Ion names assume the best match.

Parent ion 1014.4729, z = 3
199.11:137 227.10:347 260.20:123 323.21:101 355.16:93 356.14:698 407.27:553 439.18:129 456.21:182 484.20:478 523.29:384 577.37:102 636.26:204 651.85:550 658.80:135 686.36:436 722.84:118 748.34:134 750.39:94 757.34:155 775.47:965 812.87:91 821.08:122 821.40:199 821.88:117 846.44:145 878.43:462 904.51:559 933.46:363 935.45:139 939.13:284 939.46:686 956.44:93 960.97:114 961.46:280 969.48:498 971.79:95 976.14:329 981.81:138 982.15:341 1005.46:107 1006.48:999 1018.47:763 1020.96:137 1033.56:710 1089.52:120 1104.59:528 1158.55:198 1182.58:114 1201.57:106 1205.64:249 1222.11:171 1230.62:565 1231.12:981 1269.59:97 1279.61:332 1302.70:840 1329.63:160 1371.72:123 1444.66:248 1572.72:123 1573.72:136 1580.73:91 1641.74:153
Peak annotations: y2 = 260.20; y3 = 407.27; y5 = 577.37; y7 = 775.47; y8 = 904.51; y9 = 1033.56; y10 = 1104.59; y11 = 1205.64; y12 = 1302.70; y12++ = 651.85; y18++ = 1018.47; y23++ = 1279.61; y26+++ = 971.79; b4 = 355.16; b5 = 484.20; b9 = 935.45; b10 = 1006.48; b13 = 1329.63; b14 = 1444.66; b14++ = 722.84; b15 = 1572.72; y13-H3PO4 = 1371.72; y13-H3PO4++ = 686.36; y14-NH3 = 1580.73; y14-H3PO4++ = 750.39; y18-H3PO4++ = 969.48; y23-H3PO4++ = 1230.62; b12-H2O = 1182.58; b16-H3PO4 = 1641.74; a5 = 456.21; precursor-H3PO4+++ = 981.81; internal PT = 199.11; internal PE = 227.10; internal PPK = 323.21; internal PEE = 356.14; internal PPED = 439.18; internal PPKEA = 523.29; precursor-H3PO4+++ isotope = 982.15; y23-H3PO4++ isotope = 1231.12; b15 isotope = 1573.72
Suggested sequence: GAPEEPPKEAPPEDQS[+79.9663]PTAEEPTGIFLK
Posterior probability: 99%
PTMs: phosphorylation on S16
Chemical formula: C131H202N31O50P
Monoisotopic mass: 3040.3954 Da
Error: +0.5 ppm
Observed mass: 3040.397 Da
Order not fixed by the main ion series: G1-A2, P3-E4, P6-E9, P11-E13, P22-T23, G24-I25, L27-K28

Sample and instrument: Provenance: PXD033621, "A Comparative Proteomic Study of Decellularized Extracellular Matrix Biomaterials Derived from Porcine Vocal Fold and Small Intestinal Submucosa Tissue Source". The biological source of the sample is Sus scrofa. Conditions of this sample: material: vocal fold; treatment: native (not decellularized). The digestion used trypsin. Spectrometer: Orbitrap Fusion.